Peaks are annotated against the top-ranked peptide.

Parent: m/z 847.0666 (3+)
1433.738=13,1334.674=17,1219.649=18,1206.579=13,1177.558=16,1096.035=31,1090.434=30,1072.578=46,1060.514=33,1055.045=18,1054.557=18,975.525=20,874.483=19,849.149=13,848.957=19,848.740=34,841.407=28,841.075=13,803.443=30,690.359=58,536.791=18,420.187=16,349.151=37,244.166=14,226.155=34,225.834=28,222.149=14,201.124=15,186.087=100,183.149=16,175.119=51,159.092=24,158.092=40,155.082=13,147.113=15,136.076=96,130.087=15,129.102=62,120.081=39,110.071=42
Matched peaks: 175.12 [y1 +R]; 690.36 [y6]; 803.44 [y7 +I]; 874.48 [y8 +A]; 975.53 [y9 +T]; 1072.58 [y10 +P]; 536.79 [y10 2+]; 1219.65 [y11 +F]; 1334.67 [y12 +D]; 1433.74 [y13 +V]; 1060.51 [y19 2+]; 1096.04 [y20 2+ +A]; 1177.56 [y21 2+ +Y]; 186.09 [b2 +(+57.02)-AG]; 349.15 [b3 +Y]; 420.19 [b4 +A]; 158.09 [a2]; 226.16 [internal PK]; 120.08 [immonium F]; 136.08 [immonium Y]
Best match: (+57.02)-AGYAGEDC(+57.02)PKVDFPTAIGMVVER (75%)

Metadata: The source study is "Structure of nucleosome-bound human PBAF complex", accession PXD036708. The sample was prepared from Homo sapiens. Sample details: strain: Expi293F; material: purified recombinant PBAF complex bound to acetylated nucleosome; treatment: DSS cross-linking with ADP-BeF3. Protein cleavage by trypsin. Which instrument and fragmentation? Q Exactive and HCD.